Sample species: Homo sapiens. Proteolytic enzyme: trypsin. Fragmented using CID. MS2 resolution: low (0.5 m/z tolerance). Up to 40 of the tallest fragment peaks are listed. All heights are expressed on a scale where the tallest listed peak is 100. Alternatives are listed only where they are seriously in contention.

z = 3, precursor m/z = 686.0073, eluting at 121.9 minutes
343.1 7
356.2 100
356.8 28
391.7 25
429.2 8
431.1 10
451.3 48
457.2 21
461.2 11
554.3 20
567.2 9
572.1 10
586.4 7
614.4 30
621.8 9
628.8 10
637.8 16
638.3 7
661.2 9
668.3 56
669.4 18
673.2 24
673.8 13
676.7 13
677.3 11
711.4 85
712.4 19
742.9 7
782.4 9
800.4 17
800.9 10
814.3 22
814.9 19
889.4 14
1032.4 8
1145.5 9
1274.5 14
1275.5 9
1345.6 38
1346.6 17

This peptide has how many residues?
Number of residues: 15.

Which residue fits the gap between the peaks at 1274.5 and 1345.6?
gap=71.1; residue=alanine (A); residue mass=71.0

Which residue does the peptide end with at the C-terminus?
Lysine [K].

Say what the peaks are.
- y_1+, 451.3
- y_2+, 614.4
- y_3+, 711.4
- y_3++, 356.2
- y_4+, 782.4
- y_4++, 391.7
- y_7++, 586.4
- y_8++, 621.8
- y_10++, 742.9
- y_11++, 800.4
- b_4+, 457.2
- b_5+, 572.1
- b_6++, 343.1
- b_7+, 814.3
- b_9+, 1032.4
- b_10+, 1145.5
- b_11+, 1274.5
- b_11++, 637.8
- b_12+, 1345.6
- b_12++, 673.2
- y_9-H2O++, 677.3
- b_11-H2O++, 628.8
- a_4+, 429.2
- y_3+ iso1, 712.4
- b_11+ iso1, 1275.5
- b_12+ iso1, 1346.6

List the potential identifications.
{"(+42.01)-ADDIDIEAM(+15.99)LEAPYK(+304.21)": "99%"}

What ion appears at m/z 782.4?
m/z 782.4 is due to y_4+, that is, the last 4 residues (APYK), charge 1+.